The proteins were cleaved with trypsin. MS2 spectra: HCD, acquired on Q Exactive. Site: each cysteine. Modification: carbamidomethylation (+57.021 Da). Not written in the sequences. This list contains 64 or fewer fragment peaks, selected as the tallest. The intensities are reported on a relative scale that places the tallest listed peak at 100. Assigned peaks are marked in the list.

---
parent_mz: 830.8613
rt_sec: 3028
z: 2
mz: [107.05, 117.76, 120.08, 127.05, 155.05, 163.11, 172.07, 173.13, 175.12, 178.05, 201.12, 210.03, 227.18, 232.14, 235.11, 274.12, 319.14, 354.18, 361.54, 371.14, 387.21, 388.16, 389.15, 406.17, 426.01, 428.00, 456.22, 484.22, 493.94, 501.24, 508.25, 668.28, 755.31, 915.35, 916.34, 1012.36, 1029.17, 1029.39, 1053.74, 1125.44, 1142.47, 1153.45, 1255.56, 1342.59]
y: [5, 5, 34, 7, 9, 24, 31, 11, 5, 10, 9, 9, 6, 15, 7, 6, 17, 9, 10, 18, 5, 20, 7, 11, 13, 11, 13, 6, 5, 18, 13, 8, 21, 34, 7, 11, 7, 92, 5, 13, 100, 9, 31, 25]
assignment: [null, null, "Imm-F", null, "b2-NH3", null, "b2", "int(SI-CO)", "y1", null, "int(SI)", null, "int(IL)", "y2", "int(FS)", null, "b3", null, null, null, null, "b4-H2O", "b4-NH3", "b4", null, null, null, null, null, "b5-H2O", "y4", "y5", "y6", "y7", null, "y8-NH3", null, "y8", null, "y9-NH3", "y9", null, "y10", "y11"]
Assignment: GNFSILNCSCFEGR (almost certain)
Formula: C69H105N21O23S2; Theoretical neutral mass: 1659.7134 Da; Precursor error: -3.2 ppm; Intensity explained: 75%; Measured neutral mass: 1659.708 Da; Order not fixed by the main ion series: G1-N2, F11-E12